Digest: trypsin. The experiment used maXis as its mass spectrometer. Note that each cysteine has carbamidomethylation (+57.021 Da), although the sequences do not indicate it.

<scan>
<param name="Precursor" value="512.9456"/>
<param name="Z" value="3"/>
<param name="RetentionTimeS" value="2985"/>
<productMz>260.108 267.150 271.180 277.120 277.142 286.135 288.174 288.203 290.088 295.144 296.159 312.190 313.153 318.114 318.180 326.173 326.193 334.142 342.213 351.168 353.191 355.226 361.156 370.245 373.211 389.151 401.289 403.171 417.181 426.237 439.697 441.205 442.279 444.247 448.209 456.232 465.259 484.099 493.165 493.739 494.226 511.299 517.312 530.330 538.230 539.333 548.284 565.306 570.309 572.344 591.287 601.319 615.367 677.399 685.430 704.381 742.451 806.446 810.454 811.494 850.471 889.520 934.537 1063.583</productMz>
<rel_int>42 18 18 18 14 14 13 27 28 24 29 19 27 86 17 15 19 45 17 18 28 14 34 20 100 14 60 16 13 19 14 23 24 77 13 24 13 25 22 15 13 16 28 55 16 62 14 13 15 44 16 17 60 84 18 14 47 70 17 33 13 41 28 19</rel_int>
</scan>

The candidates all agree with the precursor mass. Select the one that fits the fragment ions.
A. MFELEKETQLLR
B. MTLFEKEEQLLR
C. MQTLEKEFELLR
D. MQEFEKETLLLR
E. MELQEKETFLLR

C fits best.

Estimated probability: 99%
Matched peaks:
288.203,y2
401.289,y3
530.330,y4
677.399,y5
806.446,y6
934.537,y7
1063.583,y8
260.108,b2
361.156,b3
271.180,y2-NH3
456.232,b4-H2O